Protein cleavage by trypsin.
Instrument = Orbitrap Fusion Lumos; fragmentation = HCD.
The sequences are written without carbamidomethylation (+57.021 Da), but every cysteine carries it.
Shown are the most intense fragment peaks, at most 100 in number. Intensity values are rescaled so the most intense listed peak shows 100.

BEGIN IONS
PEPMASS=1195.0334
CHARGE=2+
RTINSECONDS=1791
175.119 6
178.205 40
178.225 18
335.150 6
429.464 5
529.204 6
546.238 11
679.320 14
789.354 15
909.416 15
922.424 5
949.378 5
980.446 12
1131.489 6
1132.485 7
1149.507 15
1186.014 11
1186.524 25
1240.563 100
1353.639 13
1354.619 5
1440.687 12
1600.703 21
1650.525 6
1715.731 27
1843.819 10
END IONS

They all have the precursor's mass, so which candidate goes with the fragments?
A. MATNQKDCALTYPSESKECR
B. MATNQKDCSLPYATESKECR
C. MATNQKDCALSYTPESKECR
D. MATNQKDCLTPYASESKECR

Selected: B, MATNQKDCSLPYATESKECR. Matched b and y fragment ions: 11 for A, 16 for B, 11 for C and 11 for D.

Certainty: 99%
Marked peaks: 1240.563 -> y10; 1715.731 -> y14; 1186.524 -> precursor-NH3 2+; 1600.703 -> y13; 1149.507 -> b10; 909.416 -> y7; 789.354 -> b7; 679.320 -> y5; 1353.639 -> y11; 980.446 -> y8; 1440.687 -> y12; 1186.014 -> precursor-H2O 2+; 546.238 -> b5; 1843.819 -> y15; 1132.485 -> b10-NH3; 529.204 -> b5-NH3; 175.119 -> y1; 335.150 -> y2; 1131.489 -> b10-H2O; 949.378 -> b8; 922.424 -> y15 2+